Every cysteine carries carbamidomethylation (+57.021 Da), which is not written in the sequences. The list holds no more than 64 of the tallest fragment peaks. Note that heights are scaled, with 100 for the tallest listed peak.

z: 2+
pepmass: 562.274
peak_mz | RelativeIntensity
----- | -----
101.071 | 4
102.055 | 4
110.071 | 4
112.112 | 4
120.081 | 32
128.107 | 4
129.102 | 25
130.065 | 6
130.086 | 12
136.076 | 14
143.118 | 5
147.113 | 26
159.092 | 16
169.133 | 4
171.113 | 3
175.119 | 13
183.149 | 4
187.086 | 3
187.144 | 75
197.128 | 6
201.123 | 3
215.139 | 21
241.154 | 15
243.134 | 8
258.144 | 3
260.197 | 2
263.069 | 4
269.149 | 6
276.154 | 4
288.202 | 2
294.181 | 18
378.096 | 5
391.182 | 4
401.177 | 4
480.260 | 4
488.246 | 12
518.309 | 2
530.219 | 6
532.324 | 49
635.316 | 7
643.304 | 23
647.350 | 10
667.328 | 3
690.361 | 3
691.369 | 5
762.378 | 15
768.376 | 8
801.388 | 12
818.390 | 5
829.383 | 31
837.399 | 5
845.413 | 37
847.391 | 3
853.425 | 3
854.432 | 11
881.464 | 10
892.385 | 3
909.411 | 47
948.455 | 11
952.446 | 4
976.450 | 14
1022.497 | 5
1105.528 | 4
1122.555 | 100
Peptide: TIM[+15.9949]DDPFIR [high]
Backbone bonds with an ion: 7 of 8; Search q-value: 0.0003
Assignments: 187.144 -> a2 | 532.324 -> y4 | 909.411 -> y7 | 845.413 -> y7-CH4SO | 120.081 -> immonium F | 215.139 -> b2 | 762.378 -> y6 | 175.119 -> y1 | 647.350 -> y5 | 197.128 -> b2-H2O | 1022.497 -> y8 | 378.096 -> internal M[+15.9949]DD | 892.385 -> y7-NH3 | 288.202 -> y2

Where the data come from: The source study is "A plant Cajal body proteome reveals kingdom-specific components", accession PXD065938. The biological material was derived from Nicotiana benthamiana. The sample: material: leaf nuclear fractions and isolated Cajal bodies; extract: fluorescence-activated sorted nuclei and particles, crosslink reversed; method: label-free, Orbitrap Exploris 480, top20 HCD; pooled peak list. enzyme=trypsin. Multiply charged fragments may be listed at their singly charged m/z, since the data were charge-deconvoluted.